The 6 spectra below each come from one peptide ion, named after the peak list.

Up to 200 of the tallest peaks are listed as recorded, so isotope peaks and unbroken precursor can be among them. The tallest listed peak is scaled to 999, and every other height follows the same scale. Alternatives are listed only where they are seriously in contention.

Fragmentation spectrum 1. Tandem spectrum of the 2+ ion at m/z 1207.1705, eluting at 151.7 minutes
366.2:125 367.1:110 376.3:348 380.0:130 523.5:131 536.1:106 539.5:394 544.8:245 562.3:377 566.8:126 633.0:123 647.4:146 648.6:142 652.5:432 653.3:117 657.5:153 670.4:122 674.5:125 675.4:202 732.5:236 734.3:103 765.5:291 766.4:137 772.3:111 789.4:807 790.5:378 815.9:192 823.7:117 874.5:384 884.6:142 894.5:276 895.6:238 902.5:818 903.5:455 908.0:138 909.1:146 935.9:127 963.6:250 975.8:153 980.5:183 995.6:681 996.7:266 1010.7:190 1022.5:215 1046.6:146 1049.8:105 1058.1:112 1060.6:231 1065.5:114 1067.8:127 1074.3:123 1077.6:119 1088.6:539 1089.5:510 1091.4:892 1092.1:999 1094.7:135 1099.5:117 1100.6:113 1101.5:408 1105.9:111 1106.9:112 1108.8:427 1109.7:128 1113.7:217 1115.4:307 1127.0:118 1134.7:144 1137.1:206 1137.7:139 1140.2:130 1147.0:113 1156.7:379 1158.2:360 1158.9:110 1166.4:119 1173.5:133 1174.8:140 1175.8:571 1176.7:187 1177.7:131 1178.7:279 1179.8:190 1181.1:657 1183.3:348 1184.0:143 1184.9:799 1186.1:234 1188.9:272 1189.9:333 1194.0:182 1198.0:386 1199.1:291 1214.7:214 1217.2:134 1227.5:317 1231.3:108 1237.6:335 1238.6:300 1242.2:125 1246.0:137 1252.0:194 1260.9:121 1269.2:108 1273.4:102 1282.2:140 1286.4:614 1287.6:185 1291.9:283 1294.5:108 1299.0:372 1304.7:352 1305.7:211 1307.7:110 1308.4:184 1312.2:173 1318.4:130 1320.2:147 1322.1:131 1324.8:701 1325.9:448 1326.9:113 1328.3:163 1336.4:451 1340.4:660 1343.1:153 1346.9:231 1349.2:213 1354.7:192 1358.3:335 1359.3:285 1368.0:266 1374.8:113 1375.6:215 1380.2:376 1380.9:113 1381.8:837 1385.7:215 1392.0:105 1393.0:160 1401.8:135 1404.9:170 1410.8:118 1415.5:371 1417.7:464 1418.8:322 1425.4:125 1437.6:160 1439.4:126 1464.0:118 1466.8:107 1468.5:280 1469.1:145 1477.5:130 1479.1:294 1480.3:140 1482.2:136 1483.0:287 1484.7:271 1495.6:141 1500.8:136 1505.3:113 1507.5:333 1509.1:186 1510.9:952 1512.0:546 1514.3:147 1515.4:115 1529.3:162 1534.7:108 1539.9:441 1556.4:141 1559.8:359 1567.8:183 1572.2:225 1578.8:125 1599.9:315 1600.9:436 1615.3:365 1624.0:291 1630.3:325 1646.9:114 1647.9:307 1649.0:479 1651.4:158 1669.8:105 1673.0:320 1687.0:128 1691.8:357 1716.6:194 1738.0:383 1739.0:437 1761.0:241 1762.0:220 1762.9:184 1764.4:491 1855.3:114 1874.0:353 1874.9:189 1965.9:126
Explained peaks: 376.3 [y1], 539.5 [y2], 562.3 [b3], 647.4 [a4], 652.5 [y3], 675.4 [b4], 765.5 [y4], 766.4 [y4 13C], 789.4 [b5], 790.5 [b5 13C], 874.5 [a6], 884.6 [b6-H2O], 894.5 [y5], 902.5 [b6], 903.5 [b6 13C], 995.6 [y6], 996.7 [y6 13C], 1060.6 [a7], 1088.6 [b7], 1108.8 [y7], 1109.7 [y7 13C], 1198.0 [p-H2O++], 1237.6 [y8], 1238.6 [y8 13C], 1304.7 [b9], 1305.7 [b9 13C], 1307.7 [y9-NH3], 1324.8 [y9], 1325.9 [y9 13C], 1417.7 [b10], 1418.8 [b10 13C], 1510.9 [y10], 1512.0 [y10 13C], 1624.0 [y11], 1647.9 [b12], 1738.0 [y12], 1739.0 [y12 13C], 1761.0 [b13], 1762.0 [b13 13C], 1874.0 [b14], 1874.9 [b14 13C]
Best match: [+229.1629]-SMNINLWSEITELLYK[+229.1629] as its M+1 isotope
Confidence: high
Taxon: Homo sapiens
Measured neutral mass: 2412.326 Da (M+1 peak)

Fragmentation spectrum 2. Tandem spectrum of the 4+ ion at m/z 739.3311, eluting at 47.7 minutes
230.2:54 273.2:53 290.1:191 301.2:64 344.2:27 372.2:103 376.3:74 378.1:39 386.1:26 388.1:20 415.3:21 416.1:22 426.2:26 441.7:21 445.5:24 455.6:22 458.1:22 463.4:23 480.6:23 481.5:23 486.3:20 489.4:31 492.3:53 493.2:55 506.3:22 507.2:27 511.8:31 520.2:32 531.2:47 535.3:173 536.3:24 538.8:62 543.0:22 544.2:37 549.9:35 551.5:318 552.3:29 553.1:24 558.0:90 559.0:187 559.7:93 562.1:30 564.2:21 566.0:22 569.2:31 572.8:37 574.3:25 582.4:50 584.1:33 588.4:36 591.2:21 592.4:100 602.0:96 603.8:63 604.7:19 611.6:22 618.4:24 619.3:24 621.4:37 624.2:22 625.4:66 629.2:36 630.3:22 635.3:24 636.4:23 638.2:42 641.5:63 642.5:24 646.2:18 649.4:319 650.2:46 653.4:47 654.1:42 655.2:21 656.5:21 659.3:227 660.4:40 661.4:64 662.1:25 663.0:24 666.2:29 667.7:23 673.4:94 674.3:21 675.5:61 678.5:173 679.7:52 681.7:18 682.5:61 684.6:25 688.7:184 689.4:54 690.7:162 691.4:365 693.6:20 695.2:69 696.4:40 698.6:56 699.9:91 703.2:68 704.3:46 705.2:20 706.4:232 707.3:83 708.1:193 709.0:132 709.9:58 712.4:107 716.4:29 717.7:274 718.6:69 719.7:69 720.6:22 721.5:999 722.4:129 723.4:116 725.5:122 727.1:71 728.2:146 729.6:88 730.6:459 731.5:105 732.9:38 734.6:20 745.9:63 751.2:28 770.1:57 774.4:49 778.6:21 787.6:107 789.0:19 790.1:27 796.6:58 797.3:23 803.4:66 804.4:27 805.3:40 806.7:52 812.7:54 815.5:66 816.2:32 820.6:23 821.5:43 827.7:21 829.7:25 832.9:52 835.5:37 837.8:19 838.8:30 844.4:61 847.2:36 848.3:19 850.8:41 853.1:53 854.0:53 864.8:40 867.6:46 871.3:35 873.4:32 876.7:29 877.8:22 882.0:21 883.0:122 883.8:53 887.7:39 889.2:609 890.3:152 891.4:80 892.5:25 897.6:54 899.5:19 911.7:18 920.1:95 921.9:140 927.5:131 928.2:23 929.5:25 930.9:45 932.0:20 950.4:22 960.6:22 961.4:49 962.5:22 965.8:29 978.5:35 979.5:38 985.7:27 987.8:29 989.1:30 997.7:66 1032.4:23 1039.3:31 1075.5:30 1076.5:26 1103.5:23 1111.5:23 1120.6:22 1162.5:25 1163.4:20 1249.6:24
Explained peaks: 290.1 [y2], 492.3 [y4], 602.0 [b9++], 629.2 [y5], 688.7 [y20+++ or b11++], 716.4 [y6], 787.6 [b13-H2O++ or b5-NH3], 803.4 [y7], 889.2 [b24+++], 920.1 [y18++], 978.5 [b7], 1162.5 [y11], 1163.4 [y11 13C], 1249.6 [y12]
Best match: [+229.1629]-GEPQYSSHSSSNTLSSNASSSHSDDR as its M+1 isotope
Confidence: high
Taxon: Homo sapiens
Measured neutral mass: 2953.295 Da (M+1 peak)

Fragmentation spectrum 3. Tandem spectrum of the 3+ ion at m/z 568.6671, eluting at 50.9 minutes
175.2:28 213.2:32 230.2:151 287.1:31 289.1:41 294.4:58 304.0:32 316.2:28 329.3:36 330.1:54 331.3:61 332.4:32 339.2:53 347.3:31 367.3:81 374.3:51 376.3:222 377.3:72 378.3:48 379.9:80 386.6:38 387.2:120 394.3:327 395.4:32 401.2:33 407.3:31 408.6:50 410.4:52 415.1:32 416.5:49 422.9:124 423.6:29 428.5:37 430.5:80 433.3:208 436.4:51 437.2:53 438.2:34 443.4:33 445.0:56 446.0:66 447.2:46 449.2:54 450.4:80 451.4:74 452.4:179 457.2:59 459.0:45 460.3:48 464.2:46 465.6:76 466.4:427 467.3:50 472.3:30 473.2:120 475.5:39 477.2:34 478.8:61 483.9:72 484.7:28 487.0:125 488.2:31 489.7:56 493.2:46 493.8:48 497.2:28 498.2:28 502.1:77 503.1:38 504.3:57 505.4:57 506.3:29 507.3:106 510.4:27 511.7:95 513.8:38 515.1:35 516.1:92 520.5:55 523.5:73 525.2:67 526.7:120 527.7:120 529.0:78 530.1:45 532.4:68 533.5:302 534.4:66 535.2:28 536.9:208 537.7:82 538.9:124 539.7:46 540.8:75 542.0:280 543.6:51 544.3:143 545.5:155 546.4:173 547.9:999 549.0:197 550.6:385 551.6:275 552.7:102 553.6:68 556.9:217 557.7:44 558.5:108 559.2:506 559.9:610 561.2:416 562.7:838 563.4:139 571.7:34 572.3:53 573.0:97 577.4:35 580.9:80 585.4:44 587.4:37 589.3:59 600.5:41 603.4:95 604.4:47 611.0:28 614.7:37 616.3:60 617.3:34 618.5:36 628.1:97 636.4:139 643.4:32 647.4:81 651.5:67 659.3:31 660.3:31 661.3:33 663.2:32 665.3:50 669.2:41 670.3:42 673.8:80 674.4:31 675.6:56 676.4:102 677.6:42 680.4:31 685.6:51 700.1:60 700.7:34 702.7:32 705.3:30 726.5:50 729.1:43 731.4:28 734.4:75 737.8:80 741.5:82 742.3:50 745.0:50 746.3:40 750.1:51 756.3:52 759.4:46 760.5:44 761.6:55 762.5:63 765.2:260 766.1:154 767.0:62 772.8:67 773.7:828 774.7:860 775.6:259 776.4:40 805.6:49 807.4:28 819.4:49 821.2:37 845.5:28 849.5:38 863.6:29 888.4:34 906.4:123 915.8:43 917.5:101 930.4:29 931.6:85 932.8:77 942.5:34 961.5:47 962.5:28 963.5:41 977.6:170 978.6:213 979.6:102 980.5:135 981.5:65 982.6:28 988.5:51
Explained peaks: 376.3 [y1], 377.3 [y1 13C], 387.2 [y5++], 394.3 [b3++], 422.9 [b4++], 433.3 [y2], 466.4 [b5++], 559.2 [y9++], 561.2 [y3], 562.7 [p-H2O+++], 587.4 [b1], 636.4 [b8++], 676.4 [y4], 677.6 [y4 13C], 917.5 [y7], 931.6 [b5]
Best match: [+229.1629]-K[+229.1629]AEGSPN[+0.9840]QGK[+229.1629]
Confidence: high
Error: -1.6 ppm
Taxon: Homo sapiens
Measured neutral mass: 1702.979 Da

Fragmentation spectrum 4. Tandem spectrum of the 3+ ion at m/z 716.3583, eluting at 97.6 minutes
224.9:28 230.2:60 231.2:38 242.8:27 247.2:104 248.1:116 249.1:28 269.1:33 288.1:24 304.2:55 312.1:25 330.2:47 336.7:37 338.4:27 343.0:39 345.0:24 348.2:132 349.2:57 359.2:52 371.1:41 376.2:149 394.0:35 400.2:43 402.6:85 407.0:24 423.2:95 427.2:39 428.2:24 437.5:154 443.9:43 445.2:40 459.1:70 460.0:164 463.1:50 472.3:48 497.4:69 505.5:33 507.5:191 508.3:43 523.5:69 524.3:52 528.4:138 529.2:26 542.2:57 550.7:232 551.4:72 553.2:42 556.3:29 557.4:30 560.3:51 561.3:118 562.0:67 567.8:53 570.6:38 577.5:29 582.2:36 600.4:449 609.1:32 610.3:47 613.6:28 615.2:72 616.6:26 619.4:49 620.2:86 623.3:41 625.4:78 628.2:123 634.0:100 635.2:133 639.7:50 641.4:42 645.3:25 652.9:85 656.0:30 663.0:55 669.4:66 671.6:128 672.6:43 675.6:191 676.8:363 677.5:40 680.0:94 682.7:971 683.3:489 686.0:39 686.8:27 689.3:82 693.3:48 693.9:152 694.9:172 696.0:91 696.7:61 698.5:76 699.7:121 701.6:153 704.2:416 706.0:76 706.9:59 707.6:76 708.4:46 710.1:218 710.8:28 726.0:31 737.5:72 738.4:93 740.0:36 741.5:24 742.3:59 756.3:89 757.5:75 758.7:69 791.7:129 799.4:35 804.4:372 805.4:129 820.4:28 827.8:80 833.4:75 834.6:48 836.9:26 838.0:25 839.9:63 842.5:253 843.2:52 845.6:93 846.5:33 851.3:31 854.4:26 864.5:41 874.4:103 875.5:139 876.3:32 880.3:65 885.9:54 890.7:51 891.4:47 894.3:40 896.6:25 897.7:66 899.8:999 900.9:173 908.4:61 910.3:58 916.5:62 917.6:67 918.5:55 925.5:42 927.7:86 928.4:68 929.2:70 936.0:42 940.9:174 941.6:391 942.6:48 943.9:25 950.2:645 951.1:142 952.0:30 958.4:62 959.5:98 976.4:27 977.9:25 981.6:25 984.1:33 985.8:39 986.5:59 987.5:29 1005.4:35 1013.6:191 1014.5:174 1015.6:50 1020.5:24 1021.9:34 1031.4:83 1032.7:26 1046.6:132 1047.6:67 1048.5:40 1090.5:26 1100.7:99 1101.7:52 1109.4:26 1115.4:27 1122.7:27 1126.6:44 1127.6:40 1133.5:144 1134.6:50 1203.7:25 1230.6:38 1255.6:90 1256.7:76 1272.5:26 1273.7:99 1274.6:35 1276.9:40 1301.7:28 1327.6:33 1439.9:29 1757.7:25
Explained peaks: 423.2 [y7++], 507.5 [y9++], 550.7 [y10++], 561.3 [b3], 600.4 [b4-H2O], 671.6 [y5], 672.6 [y5 13C], 694.9 [b12++], 710.1 [p-H2O+++], 738.4 [b13++], 804.4 [b6], 805.4 [b6 13C], 845.6 [y7], 846.5 [y7 13C], 916.5 [y8], 917.6 [b7], 1013.6 [y9], 1046.6 [b8], 1047.6 [b8 13C], 1100.7 [y10], 1101.7 [y10 13C], 1133.5 [b9], 1134.6 [b9 13C], 1230.6 [b10], 1301.7 [b11]
Best match: [+229.1629]-NGC[+57.0215]GGEIESPASSFHVLR as its M+1 isotope
Confidence: high
Taxon: Homo sapiens
Measured neutral mass: 2146.053 Da (M+1 peak)

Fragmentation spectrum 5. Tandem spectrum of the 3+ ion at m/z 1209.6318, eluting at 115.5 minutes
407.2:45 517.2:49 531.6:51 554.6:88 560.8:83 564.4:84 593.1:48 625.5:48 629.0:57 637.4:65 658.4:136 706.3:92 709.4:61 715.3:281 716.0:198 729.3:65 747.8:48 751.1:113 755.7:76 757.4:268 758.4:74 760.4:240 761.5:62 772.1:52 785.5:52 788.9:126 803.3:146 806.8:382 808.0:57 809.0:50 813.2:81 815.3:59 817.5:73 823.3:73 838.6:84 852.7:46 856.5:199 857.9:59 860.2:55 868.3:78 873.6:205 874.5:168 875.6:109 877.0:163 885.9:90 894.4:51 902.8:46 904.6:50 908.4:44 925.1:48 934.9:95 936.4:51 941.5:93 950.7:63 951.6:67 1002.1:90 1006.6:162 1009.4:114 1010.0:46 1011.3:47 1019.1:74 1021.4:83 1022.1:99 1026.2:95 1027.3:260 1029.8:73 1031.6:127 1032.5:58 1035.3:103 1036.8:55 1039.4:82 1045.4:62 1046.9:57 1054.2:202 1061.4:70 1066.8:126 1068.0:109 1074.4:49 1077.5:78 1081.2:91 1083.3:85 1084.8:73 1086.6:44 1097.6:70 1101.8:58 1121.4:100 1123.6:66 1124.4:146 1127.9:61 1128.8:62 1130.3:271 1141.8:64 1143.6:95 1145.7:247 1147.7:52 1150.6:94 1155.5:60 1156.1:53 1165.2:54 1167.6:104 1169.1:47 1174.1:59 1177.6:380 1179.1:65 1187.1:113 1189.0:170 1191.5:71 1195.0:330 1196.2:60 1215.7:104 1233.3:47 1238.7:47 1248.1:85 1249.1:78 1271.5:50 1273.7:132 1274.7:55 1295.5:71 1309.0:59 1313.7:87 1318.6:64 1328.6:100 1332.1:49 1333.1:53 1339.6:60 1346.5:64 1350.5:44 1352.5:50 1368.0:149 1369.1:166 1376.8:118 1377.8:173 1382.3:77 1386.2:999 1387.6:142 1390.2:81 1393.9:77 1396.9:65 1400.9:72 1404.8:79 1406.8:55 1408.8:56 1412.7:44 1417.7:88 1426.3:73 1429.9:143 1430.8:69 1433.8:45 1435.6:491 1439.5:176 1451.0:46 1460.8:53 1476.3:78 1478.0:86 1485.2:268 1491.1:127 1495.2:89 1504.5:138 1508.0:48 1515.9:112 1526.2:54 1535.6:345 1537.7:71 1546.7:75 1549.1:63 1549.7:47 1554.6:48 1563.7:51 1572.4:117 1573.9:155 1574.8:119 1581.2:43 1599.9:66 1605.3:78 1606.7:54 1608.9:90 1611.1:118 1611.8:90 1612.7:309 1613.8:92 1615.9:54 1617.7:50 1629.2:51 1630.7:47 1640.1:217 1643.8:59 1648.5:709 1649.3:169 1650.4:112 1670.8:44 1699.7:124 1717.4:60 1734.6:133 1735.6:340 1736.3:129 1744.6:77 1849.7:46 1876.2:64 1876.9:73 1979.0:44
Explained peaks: 658.4 [b4], 757.4 [b5], 758.4 [b5 13C], 760.4 [y7], 761.5 [y7 13C], 856.5 [b6], 1009.4 [y19++], 1077.5 [y10], 1130.3 [y21++], 1177.6 [b20++], 1195.0 [y22++], 1238.7 [b10], 1273.7 [y12], 1274.7 [y12 13C], 1369.1 [b24++], 1386.2 [y26++], 1429.9 [y13], 1430.8 [y13 13C], 1435.6 [y27++], 1485.2 [y28++], 1535.6 [y29++], 1599.9 [y30++], 1608.9 [b13], 1648.5 [y31++]
Best match: [+229.1629]-TPETVVPTALELQPSTSTDRPVTSEPTSQATR as its M+1 isotope
Confidence: fairly high
Taxon: Homo sapiens
Measured neutral mass: 3625.874 Da (M+1 peak)

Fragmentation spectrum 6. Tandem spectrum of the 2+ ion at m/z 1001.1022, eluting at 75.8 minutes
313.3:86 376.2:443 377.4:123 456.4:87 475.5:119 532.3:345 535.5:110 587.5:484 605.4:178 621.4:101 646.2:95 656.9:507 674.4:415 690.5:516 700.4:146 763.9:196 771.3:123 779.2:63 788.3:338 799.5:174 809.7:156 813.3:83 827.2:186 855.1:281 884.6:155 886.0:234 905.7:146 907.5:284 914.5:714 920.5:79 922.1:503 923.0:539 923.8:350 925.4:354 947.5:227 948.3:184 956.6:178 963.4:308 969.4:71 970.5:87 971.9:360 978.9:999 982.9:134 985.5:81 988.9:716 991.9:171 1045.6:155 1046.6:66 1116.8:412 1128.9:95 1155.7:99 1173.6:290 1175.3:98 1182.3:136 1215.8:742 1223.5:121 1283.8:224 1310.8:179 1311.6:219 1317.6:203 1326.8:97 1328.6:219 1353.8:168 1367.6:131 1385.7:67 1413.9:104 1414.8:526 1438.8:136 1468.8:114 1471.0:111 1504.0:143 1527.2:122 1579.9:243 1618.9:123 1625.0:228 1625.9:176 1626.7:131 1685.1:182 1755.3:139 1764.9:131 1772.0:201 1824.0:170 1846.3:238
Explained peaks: 376.2 [y1], 377.4 [y1 13C], 475.5 [y2], 532.3 [y3], 587.5 [b1], 674.4 [b2], 690.5 [y5], 771.3 [b3], 884.6 [b4], 914.5 [y7], 991.9 [p-H2O++], 1045.6 [y8], 1046.6 [y8 13C], 1116.8 [y9], 1155.7 [b7-H2O], 1173.6 [b7], 1310.8 [b8], 1326.8 [y11], 1413.9 [y12], 1468.8 [b10], 1625.0 [b12], 1625.9 [b12 13C]
Best match: [+229.1629]-K[+229.1629]SPLAMSHASGVK[+229.1629] as its M+1 isotope
Confidence: high
Taxon: Homo sapiens
Measured neutral mass: 2000.190 Da (M+1 peak)

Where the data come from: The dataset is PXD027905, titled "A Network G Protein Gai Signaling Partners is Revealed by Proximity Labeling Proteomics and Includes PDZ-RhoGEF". The sample analysed here came from Homo sapiens. The study used BioID2 proximity labeling in intact cells to find proteins that selectively interact with the GTP-bound (active) form of Gαi1. Biotinylated proteins from cells expressing BioID2-tagged Gαi1 constructs, including a constitutively active mutant, were compared by TMT 10-plex quantitative proteomics. All conditions are multiplexed in one pooled, fractionated sample. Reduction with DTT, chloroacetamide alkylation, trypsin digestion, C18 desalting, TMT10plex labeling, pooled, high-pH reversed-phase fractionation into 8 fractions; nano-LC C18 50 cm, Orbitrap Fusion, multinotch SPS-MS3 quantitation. Enzyme: trypsin. The mass spectrometer used was Orbitrap Fusion, with CID as the fragmentation method. Fragment tolerance: 0.5 m/z.